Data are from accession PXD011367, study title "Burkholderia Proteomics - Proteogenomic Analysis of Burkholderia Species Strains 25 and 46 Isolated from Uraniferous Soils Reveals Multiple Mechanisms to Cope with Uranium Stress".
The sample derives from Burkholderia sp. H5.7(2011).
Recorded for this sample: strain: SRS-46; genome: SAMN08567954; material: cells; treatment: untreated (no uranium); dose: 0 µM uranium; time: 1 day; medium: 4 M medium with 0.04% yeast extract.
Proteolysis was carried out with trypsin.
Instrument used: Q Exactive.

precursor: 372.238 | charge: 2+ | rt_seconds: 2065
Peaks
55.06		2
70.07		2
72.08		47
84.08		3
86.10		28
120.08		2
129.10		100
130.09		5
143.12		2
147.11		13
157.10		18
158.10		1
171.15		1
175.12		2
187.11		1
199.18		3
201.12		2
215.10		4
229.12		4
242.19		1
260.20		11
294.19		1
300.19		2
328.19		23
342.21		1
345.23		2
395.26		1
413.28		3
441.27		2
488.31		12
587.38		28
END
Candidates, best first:
- GVVDLIK [40%]
- GVVDLLK [40%]
Annotated peaks for the leading candidate:
72.08,immonium V
84.08,immonium K-17
86.10,immonium L/I
129.10,a2
130.09,y1-17
147.11,y1
157.10,b2
158.10,b2 iso1
187.11,int. VD-28
201.12,int. DL-28
215.10,int. VD
229.12,int. DL
242.19,y2-18
260.20,y2
294.19,y5(2+)
328.19,int. VDL
441.27,int. VDLI
488.31,y4
587.38,y5